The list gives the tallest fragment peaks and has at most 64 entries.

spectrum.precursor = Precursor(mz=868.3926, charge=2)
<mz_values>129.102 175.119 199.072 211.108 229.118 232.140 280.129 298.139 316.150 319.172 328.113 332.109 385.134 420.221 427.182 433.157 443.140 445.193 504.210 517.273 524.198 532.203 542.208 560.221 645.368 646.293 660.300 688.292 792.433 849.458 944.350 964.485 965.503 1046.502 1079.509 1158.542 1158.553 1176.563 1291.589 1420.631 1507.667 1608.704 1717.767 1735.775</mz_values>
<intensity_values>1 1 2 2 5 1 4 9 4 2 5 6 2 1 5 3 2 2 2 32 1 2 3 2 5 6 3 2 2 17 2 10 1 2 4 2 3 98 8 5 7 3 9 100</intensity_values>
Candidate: [Formyl]-VTSEDPDDGFKPTSGR (0.80)
Measured neutral mass: 1734.771 Da
Interpreted peaks: prec 1735.775, y11 1176.563, y5 517.273, y8 849.458, y9 964.485, b3-H2O 298.139, y12 1291.589, y14 1507.667, SED internal 332.109, y12^2 646.293, y6 645.368, b4-H2O 427.182, DPD internal 328.113, y13 1420.631, b2 229.118, y10 1079.509, b3 316.150, PDDGFK internal 660.300, y11-H2O 1158.553, b5-H2O 542.208, y15 1608.704, TSED internal 433.157, b9 944.350, PDDGF internal 532.203, b2-H2O 211.108, b4 445.193, DPDD internal 443.140, PDDG internal 385.134, y3 319.172, b5 560.221, y7 792.433, y2 232.140, y1 175.119, y4 420.221

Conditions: The biological source of the sample is Arabidopsis thaliana. The sample: strain: Col-0; material: root; treatment: biotin 150 µM, 1 h; extract: streptavidin pull-down of biotinylated proteins. The protease here was trypsin. Recorded on Q Exactive HF. Multiply charged fragments may be listed at their singly charged m/z, since the data were charge-deconvoluted.